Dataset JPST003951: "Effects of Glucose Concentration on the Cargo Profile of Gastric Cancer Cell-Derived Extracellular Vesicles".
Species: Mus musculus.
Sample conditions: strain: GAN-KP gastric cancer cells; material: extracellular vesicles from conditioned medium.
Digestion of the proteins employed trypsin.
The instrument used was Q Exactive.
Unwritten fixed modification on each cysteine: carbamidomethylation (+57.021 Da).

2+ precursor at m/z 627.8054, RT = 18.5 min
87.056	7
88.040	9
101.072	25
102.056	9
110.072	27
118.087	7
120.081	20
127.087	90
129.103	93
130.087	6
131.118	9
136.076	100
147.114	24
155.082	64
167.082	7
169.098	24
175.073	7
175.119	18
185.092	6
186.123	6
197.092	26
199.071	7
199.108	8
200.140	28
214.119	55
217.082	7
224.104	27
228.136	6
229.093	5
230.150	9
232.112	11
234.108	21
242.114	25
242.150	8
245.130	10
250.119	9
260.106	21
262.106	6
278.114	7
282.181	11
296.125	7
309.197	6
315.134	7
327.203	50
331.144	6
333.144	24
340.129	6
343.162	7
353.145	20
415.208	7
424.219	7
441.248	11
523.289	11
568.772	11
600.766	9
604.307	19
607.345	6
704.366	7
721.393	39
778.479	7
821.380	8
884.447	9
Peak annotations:
N immonium	87.056
E immonium	102.056
y1	118.087
a2	127.087
Y immonium	136.076
b2	155.082
a3	214.119
b3-H2O	224.104
b3	242.114
int(PTK)	327.203
b4-H2O	353.145
int(PTKN)	441.248
y4	523.289
int(PTKNY)	604.307
y6-NH3	704.366
y6	721.393
y7	884.447
Proposed peptide: GPSEYPTKNYV
Est. probability: 0.99
Lower-ranked matches: none close
Modified residues: none; Chemical formula: C57H83N13O19; Theoretical neutral mass: 1253.5928 Da; Intensity explained: 48%; Cleavages seen: 6 of 10; From protein: Claudin-6 (Cldn6, Q9Z262); Protein positions: 209-219; Species: Mus musculus; Order not shown by the fragments: G1-P2, P6-T7, K8-Y10